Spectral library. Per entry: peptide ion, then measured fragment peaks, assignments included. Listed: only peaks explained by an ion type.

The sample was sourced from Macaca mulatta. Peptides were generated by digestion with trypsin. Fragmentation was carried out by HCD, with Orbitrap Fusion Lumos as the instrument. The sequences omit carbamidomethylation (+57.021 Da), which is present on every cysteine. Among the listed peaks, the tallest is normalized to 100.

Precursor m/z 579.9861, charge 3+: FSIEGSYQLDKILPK
peak 244.167 100 = y2+
peak 207.114 66 = a2+
peak 631.366 56 = y11++
peak 695.886 51 = y12++
peak 752.432 37 = y13++
peak 235.109 31 = b2+
peak 795.941 25 = y14++
peak 1261.714 24 = y11+
peak 330.182 22 = b3-H2O+
peak 687.386 17 = y12-NH3++
peak 226.157 15 = y2-H2O+
peak 147.113 12 = y1+
peak 954.604 12 = y8+
peak 713.461 12 = y6+
peak 598.436 10 = y5+
peak 826.558 10 = y7+
peak 686.876 9 = y12-H2O++
Confidence: 99%

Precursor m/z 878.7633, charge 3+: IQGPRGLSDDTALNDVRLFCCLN
peak 1035.045 100 = b19++
peak 904.966 91 = b17++
peak 1211.600 90 = b12+
peak 1195.076 74 = b21++
peak 1115.056 70 = b20++
peak 961.511 56 = b18++
peak 1039.519 54 = b10+
peak 1553.751 41 = b15+
peak 1310.598 41 = y10+
peak 321.069 35 = int CC
peak 982.459 32 = y7+
peak 406.175 31 = y3+
peak 597.305 30 = b12-H2O++
peak 1183.600 29 = a12+
peak 1251.600 29 = b22++
peak 242.150 28 = b2+
peak 561.778 27 = b11-H2O++
peak 274.122 27 = int CL
peak 606.805 24 = b12++ isotope
peak 924.490 24 = b9+
peak 434.152 24 = int CCL
peak 1140.566 23 = b11+
peak 606.308 22 = b12++
peak 566.205 22 = y4+
peak 570.791 21 = b11++
peak 597.795 19 = b12-NH3++
peak 1324.681 19 = b13+
peak 1026.535 18 = b19-NH3++
peak 1423.690 18 = y11+
peak 468.139 15 = int FCC
peak 520.263 15 = b10++
peak 229.117 12 = y2-NH3+
peak 511.263 12 = b10-H2O++
Confidence: 99%

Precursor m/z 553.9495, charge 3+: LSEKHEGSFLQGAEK
peak 773.881 100 = y14++
peak 404.214 46 = y4+
peak 936.483 42 = y9+
peak 645.357 32 = y6+
peak 532.273 27 = y5+
peak 601.794 27 = y11++
peak 792.423 22 = y7+
peak 173.128 22 = a2+
peak 730.868 21 = y13++ isotope
peak 515.247 21 = y5-NH3+
peak 1065.525 21 = y10+
peak 1015.469 17 = b9+
peak 1202.584 17 = y11+
peak 547.943 15 = p-H2O+++
peak 147.113 15 = y1+
peak 879.445 14 = y8+
peak 201.123 13 = b2+
peak 391.195 13 = b7++
peak 721.361 12 = y13-H2O++
peak 764.879 12 = y14-H2O++
peak 730.366 12 = y13++
peak 508.247 12 = b9++
peak 514.258 11 = y5-H2O+
peak 657.320 10 = b12++
Confidence: 99%